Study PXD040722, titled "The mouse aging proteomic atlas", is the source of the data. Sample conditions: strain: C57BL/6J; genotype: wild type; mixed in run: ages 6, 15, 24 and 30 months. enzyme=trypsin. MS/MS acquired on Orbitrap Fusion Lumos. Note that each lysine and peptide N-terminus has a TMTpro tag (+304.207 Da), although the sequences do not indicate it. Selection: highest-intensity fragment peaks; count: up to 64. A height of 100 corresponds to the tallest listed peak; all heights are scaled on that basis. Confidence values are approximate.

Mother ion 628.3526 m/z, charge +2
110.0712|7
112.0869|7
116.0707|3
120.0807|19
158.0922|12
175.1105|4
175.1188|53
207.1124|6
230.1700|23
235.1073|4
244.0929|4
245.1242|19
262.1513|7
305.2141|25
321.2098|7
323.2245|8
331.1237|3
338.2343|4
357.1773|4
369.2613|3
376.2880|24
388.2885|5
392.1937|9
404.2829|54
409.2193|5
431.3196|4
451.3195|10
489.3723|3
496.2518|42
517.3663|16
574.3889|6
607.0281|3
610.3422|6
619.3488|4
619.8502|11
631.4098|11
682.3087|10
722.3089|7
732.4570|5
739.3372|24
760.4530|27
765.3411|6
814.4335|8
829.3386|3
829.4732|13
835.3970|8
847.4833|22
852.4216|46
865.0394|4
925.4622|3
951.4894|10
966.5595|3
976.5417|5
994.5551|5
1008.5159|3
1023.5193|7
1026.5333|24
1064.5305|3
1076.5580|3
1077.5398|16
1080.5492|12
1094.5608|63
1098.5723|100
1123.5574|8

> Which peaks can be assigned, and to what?
175.12 y1 +R
262.15 y2 +S
409.22 y3 +F
496.25 y4 +S
739.34 y7 +GGE
852.42 y8 +I
404.28 b1 +V
517.37 b2 +I
574.39 b3 +G
631.41 b4 +G
760.45 b5 +E
847.48 b6 +S
994.56 b7 +F
158.09 y1-NH3
245.12 y2-NH3
392.19 y3-NH3
722.31 y7-NH3
835.40 y8-NH3
829.47 b6-H2O
976.54 b7-H2O
376.29 a1
489.37 a2
732.46 a5
966.56 a7
619.35 p-H2O(2+)
207.11 internal-SF-CO
235.11 internal-SF
244.09 internal-GGE
331.12 internal-GGES
357.18 internal-IGGE
112.09 Imm-R-NH3
120.08 Imm-F
305.21 whole tag

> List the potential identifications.
VIGGESFSR (prob. 99%)

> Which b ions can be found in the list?
b1, b2, b3, b4, b5, b6 and b7.